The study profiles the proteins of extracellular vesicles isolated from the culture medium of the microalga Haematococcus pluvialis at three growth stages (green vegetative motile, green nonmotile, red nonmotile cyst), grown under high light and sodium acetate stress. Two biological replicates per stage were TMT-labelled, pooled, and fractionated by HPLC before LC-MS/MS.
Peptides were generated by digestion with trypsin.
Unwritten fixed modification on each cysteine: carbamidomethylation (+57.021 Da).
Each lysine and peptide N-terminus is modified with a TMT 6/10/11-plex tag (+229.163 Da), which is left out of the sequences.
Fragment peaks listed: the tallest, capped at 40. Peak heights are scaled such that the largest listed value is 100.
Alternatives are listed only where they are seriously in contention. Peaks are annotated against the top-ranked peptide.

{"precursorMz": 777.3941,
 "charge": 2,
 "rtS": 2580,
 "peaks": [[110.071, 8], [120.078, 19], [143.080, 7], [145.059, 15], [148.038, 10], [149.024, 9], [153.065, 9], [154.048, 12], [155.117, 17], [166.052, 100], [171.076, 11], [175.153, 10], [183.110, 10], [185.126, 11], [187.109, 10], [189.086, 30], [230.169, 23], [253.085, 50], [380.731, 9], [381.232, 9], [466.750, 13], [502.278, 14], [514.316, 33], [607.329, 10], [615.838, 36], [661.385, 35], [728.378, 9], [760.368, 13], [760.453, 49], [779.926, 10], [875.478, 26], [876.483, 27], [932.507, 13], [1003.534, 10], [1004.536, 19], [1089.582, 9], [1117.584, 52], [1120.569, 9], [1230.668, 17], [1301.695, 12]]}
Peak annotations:
166.05,y1 +M[Oxidation]
253.09,y2 +S
514.32,b3 +GNI
661.39,b4 +F
760.45,b5 +V
875.48,b6 +D
932.51,b7 +G
1003.53,b8 +A
1117.58,b9 +N
1230.67,b10 +I
1301.70,b11 +A
189.09,y2-CH4SO
1089.58,a9
185.13,internal-IA
120.08,F immonium
230.17,whole tag
876.48,b6 isotope
Peptide matches:
- GNIFVDGANIASM[Oxidation] [confident]
Formula: C64[13C]4H109N16[15N]O22S; Theoretical neutral mass: 1552.7758 Da; Mass error: -1.4 ppm; Share of listed intensity explained: 65%; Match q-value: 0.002; From protein: ABC transporter (HaLaN_24770, A0A6A0A2V3); Protein positions: 1094-1106; Specificity: one end was not made by the enzyme